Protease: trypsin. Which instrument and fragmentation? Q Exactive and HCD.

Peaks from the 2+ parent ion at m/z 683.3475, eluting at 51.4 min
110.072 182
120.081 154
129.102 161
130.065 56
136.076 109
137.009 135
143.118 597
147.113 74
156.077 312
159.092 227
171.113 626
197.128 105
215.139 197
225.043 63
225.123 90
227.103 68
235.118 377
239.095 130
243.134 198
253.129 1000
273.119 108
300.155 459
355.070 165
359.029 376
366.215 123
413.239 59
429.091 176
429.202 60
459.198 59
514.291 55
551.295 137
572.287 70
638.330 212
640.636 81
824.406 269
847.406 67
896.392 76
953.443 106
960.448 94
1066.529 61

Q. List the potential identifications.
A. GLELEWSGQLPH
Confidence in the match: confident

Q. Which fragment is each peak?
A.
253.129 y2
171.113 b2
143.118 a2
300.155 b3
235.118 y2-H2O
156.077 y1
824.406 y7
159.092 imm(W)
638.330 y6
243.134 internal-LE
215.139 internal-LE-CO
110.072 imm(H)
551.295 y5
366.215 y3
273.119 internal-SGQ
953.443 y8
225.123 internal-LE-H2O
1066.529 y9
459.198 internal-WSGQ
413.239 b4

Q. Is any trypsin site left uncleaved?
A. No.